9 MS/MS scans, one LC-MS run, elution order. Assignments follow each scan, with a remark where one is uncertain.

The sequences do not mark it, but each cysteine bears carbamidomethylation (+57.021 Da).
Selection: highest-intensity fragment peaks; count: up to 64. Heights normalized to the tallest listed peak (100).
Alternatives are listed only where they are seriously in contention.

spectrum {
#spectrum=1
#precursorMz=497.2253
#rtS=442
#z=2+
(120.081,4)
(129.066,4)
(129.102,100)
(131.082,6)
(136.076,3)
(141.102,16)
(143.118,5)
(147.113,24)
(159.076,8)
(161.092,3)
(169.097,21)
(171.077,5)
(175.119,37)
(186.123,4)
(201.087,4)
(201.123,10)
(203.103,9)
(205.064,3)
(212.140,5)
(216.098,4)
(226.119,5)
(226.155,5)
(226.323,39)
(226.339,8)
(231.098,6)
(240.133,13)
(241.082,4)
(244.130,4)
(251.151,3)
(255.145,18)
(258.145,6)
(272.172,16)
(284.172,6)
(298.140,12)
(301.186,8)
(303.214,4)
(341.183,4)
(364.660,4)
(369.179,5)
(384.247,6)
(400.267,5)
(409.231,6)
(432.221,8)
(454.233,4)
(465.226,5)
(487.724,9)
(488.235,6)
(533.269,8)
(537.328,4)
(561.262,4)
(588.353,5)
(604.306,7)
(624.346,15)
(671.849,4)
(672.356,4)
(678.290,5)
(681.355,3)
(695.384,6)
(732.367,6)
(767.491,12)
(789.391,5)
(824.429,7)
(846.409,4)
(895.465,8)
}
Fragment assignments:
- y1, 175.12
- y4, 432.22
- y5, 533.27
- y6, 604.31
- y7, 732.37
- y8, 789.39
- y9, 846.41
- b2, 205.06
- prec-CH4SO^2, 465.23
Candidates, best first:
  M[Oxidation]GGQATGAER | 90%
Modifications: oxidation on M1
Molecular formula: C37H64N14O16S
Precursor mass error: +1.5 ppm
Bond coverage: 7 of 9

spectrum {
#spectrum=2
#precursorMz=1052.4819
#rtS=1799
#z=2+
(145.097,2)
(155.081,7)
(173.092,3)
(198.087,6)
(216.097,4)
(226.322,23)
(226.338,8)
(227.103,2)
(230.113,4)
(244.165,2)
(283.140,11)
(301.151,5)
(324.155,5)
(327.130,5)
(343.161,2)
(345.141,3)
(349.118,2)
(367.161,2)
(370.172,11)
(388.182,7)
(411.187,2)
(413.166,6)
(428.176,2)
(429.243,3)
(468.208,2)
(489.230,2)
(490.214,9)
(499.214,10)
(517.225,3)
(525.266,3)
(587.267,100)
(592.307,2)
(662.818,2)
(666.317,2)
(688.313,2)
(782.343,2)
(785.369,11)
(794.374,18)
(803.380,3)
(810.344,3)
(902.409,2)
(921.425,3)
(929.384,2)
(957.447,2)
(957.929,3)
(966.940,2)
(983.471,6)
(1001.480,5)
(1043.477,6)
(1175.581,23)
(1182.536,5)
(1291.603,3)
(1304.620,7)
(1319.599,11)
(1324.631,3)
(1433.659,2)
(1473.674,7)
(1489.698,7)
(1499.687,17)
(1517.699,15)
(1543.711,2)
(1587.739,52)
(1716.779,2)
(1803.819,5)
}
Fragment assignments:
- y5, 490.21
- y6, 587.27
- y7, 688.31
- y8, 785.37
- y11, 1175.58
- y12, 1304.62
- y13, 1433.66
- y15, 1587.74
- y15^2, 794.37
- y16, 1716.78
- y17, 1803.82
- y17^2, 902.41
- b2, 173.09
- b3, 301.15
- b4, 388.18
- b5, 517.23
- b9, 929.38
- b11, 1182.54
- b12, 1319.60
- b14, 1517.70
- y18-NH3^2, 957.93
- b2-H2O, 155.08
- b3-H2O, 283.14
- b4-H2O, 370.17
- b5-H2O, 499.21
- b14-H2O, 1499.69
- a2, 145.10
- a5, 489.23
- a12, 1291.60
- a14, 1489.70
- prec-H2O^2, 1043.48
- internal QS-H2O, 198.09
- internal QS, 216.10
- internal EP, 227.10
- internal TQ, 230.11
- internal PPE, 324.16
- internal QSE-H2O, 327.13
- internal QSE, 345.14
- internal PPES, 411.19
- internal EPGE, 413.17
- internal PPESG, 468.21
- internal PGEEPR, 666.32
Candidates, best first:
  ATQSEPGEEPRHPTPPESGT | 99%
Modifications: none
Molecular formula: C87H134N26O35
Precursor mass error: -0.6 ppm
Bond coverage: 12 of 19

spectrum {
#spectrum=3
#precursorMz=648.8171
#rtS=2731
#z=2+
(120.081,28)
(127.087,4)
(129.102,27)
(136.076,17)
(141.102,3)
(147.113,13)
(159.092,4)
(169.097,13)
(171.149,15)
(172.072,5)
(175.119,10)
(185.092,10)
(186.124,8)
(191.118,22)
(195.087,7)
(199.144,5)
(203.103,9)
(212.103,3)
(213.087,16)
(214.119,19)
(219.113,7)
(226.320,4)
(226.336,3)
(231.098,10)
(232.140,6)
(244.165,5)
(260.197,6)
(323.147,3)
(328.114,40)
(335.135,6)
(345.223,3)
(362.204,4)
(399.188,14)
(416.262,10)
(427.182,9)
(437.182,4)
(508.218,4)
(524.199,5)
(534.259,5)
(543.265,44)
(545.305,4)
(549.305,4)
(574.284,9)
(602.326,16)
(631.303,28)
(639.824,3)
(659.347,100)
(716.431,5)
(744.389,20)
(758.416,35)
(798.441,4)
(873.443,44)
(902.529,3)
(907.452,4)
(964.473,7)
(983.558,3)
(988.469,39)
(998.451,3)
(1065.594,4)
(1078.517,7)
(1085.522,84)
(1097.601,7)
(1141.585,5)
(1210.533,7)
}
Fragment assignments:
- y1, 147.11
- y3, 362.20
- y5, 574.28
- y6, 631.30
- y7, 744.39
- y8, 907.45
- y9, 964.47
- y10, 1078.52
- b2, 219.11
- y1-H2O, 129.10
- a2, 191.12
- imm F, 120.08
- imm Y, 136.08
Candidates, best first:
  AFNGYLGPDQSK | 99%
Modifications: none
Molecular formula: C58H85N15O19
Precursor mass error: +3.9 ppm
Bond coverage: 8 of 11

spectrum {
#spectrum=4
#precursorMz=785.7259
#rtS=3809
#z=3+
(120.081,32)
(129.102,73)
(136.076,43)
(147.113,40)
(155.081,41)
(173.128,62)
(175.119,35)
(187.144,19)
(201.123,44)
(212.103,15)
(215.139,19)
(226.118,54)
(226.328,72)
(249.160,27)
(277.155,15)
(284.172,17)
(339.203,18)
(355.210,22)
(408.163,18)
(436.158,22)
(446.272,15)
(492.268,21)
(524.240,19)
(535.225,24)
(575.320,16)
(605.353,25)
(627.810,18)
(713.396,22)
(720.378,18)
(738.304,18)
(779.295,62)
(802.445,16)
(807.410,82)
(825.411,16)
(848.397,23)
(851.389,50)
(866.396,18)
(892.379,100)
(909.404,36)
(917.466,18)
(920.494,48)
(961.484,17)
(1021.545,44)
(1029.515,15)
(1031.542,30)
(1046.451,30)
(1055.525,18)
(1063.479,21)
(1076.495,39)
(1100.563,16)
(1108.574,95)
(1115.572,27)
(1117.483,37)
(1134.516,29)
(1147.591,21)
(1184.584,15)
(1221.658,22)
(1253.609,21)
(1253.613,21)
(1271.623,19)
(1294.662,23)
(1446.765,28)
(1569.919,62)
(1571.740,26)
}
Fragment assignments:
- y1, 175.12
- y6, 713.40
- y9, 1029.52
- y10, 1100.56
- y14-H2O, 1571.74
- b4-H2O, 408.16
Candidates, best first:
  SHSNKLVTDCIAAMNPDNVLR | 60%

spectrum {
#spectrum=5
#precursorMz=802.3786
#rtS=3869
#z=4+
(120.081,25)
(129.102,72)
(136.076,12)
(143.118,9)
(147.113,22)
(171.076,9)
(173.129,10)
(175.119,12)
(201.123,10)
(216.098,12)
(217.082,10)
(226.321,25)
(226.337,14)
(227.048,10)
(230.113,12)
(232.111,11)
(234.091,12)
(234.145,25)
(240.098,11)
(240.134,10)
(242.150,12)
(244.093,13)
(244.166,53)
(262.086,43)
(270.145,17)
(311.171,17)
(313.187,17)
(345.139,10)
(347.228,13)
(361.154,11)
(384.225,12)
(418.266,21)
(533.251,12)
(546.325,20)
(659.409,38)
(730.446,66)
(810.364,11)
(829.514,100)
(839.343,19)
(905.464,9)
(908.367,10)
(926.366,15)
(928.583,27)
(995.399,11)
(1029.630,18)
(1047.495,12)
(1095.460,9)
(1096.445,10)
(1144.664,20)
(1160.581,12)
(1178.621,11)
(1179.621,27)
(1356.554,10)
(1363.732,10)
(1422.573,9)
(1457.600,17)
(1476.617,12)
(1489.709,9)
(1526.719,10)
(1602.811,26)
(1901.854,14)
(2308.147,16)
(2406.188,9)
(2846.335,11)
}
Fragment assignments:
- y1, 147.11
- y2, 244.17
- y25, 2846.34
- b2, 262.09
- b3, 361.15
- y1-H2O, 129.10
- a2, 234.09
- imm F, 120.08
Candidates, best first:
  TCVADENAENCDKSIHTLFGDKLCAIPK | 60%
Likely interfering peptide: QQNSHGGFSSTQDTVVALQALSK, 3+, precursor 801.74. Ions: y2 234.15, y3 347.23, y4 418.27, y5 546.33, y6 659.41, y7 730.45, y8 829.51, y9 928.58, y10 1029.63, y11 1144.66

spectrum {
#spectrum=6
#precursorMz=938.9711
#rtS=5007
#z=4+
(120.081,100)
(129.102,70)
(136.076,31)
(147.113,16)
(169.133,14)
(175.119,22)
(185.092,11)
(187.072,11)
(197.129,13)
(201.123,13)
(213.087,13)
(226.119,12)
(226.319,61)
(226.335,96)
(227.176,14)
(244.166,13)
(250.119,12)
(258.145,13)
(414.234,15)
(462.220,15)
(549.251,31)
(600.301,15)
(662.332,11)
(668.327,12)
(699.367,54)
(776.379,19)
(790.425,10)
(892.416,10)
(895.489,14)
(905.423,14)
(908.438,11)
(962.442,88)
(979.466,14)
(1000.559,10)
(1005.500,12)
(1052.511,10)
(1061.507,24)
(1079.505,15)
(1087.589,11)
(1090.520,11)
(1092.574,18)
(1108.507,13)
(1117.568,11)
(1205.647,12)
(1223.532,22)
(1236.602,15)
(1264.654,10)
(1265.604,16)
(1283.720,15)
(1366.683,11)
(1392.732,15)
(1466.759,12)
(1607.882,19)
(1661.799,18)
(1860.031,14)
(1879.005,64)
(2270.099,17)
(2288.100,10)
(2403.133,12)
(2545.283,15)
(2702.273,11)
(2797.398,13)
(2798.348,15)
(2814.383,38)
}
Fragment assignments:
- y1, 147.11
- y4, 462.22
- y5, 549.25
- y6, 662.33
- y7, 776.38
- y8, 905.42
- y9, 962.44
- y10, 1061.51
- y12, 1265.60
- y16, 1661.80
- y22, 2270.10
- b2, 187.07
- b4, 414.23
- b6, 600.30
- b7, 699.37
- b9, 895.49
- b26, 2545.28
- y1-H2O, 129.10
- y2-H2O, 258.15
- b14-H2O, 1366.68
- imm F, 120.08
Candidates, best first:
  ADKVADVPVSEATTVLGDVHSPAVEGFVGENISGEEK | 90%
Modifications: none
Molecular formula: C162H258N42O60
Precursor mass error: +3.3 ppm
Bond coverage: 17 of 36

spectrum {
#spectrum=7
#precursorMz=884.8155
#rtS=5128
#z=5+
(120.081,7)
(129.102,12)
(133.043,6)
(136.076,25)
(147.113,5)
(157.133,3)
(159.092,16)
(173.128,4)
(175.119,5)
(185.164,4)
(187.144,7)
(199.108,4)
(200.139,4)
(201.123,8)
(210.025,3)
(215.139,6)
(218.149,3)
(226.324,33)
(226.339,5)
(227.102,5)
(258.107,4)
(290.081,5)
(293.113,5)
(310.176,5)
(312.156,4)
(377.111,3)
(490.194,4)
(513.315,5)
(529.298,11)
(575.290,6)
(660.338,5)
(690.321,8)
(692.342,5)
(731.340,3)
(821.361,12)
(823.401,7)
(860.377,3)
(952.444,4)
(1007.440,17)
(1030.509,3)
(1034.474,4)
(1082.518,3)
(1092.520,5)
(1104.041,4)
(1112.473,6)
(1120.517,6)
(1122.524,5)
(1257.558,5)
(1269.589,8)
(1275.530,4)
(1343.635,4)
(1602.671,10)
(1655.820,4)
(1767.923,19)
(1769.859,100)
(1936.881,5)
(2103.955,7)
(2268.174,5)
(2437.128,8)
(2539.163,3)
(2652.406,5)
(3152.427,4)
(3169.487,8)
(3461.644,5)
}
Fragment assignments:
- y1, 147.11
- y4, 575.29
- y5, 690.32
- y6, 821.36
- y7, 1007.44
- y8, 1120.52
- y26, 3169.49
- b2, 201.12
- b4, 490.19
- b6, 731.34
- b7, 860.38
- b9, 1122.52
- y1-H2O, 129.10
- y26-NH3, 3152.43
- b3-H2O, 312.16
- b21-NH3^2, 1257.56
- a2, 173.13
- internal SEC, 377.11
- imm C(cam), 133.04
- imm Y, 136.08
- imm W, 159.09
Candidates, best first:
  LSECLQEVYEPEWPGRDEANKIAENNDLLWMDYHQK | 90%
Modifications: only the fixed ones
Molecular formula: C194H287N51O64S2
Precursor mass error: +4.5 ppm
Bond coverage: 12 of 35
Likely interfering peptide: VLYCGVCSLPTEYCEYMPDVAK, 3+, precursor 885.39. Ions: y2 218.15, y5 529.30, y6 660.34, b6 692.34, y7 823.40, y8 952.44, y9 1112.47, y10 1275.53, y13 1602.67

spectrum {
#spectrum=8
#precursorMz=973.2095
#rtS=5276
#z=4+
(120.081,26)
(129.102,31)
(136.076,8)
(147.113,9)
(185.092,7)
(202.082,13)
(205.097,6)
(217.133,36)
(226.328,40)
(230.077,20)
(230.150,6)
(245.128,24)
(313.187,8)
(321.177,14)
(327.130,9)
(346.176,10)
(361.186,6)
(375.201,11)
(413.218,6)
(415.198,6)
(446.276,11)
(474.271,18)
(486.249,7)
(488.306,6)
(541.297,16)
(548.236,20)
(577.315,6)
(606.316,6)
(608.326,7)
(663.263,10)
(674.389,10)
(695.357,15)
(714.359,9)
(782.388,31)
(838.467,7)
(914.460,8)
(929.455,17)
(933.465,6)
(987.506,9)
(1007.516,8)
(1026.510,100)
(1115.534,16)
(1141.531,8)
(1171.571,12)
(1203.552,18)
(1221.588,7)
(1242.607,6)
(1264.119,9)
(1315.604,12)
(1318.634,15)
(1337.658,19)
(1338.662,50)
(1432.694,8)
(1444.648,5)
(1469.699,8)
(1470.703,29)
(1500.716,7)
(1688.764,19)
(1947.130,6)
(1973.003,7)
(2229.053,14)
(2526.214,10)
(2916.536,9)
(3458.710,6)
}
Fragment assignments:
- y1, 147.11
- y3, 321.18
- y6, 608.33
- y7, 695.36
- y8, 782.39
- y9, 929.46
- y10, 1026.51
- y11, 1141.53
- y13, 1315.60
- y14, 1444.65
- y16, 1688.76
- y21, 2229.05
- y22^2, 1171.57
- y24, 2526.21
- b2, 230.08
- b3, 327.13
- y1-H2O, 129.10
- a2, 202.08
- internal PSK, 313.19
- internal PFT, 346.18
- internal PFTK, 474.27
- internal PSKLD, 541.30
- internal PFTSD, 548.24
- internal PFESSD, 663.26
- imm F, 120.08
Candidates, best first:
  NDPFTSDPFTKNPSLPSKLDPFESSDPFSSSSISSK | 90%
Modifications: none
Molecular formula: C172H257N41O62
Precursor mass error: -3.3 ppm
Bond coverage: 16 of 35

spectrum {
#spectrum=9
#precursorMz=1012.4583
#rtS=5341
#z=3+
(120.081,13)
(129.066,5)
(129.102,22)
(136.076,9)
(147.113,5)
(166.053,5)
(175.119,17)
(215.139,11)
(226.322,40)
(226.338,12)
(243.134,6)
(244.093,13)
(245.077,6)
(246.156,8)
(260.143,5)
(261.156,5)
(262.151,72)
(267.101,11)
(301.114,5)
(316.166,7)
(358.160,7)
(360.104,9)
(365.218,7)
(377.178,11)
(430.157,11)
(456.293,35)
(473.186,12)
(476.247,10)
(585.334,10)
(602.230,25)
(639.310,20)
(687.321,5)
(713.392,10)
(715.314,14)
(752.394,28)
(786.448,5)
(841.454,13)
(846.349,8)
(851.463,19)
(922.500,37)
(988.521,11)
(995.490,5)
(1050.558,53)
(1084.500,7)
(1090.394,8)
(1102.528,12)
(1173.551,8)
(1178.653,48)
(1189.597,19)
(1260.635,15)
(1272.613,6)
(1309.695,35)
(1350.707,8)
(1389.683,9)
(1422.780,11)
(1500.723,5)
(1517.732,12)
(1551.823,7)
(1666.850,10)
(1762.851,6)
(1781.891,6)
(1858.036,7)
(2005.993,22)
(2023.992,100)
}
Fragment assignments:
- y1, 175.12
- y2, 246.16
- y4, 456.29
- y5, 585.33
- y6, 713.39
- y7, 841.45
- y8, 988.52
- y10, 1189.60
- y11, 1260.64
- y12, 1389.68
- y14, 1517.73
- b2, 244.09
- b3, 301.11
- b4, 430.16
- b10, 1090.39
- internal PFA, 316.17
- imm F, 120.08
Candidates, best first:
  DQGEVGMEDEPFALGAEASNFQQEPIAR | 99%
Modifications: none
Molecular formula: C129H195N35O48S
Precursor mass error: -2.8 ppm
Bond coverage: 15 of 27
Likely interfering peptide: ELDDELMKQAVLYVDSR, 2+, precursor 1012.50. Ions: b2 243.13, y2 262.15, b3 358.16, y3 377.18, b4 473.19, y4 476.25, b5 602.23, y5 639.31, b6 715.31, y6 752.39, b7 846.35, y7 851.46, y8 922.50, y9 1050.56, b10 1173.55, y10 1178.65, b11 1272.61, y11 1309.70, y12 1422.78, y13 1551.82, y14 1666.85, b15 1762.85

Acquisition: Derived from Rattus norvegicus. Sample details: strain: Brown Norway; material: visual cortex; treatment: orchiectomy. The peptides result from digestion with trypsin. Acquisition instrument: Orbitrap Exploris 480.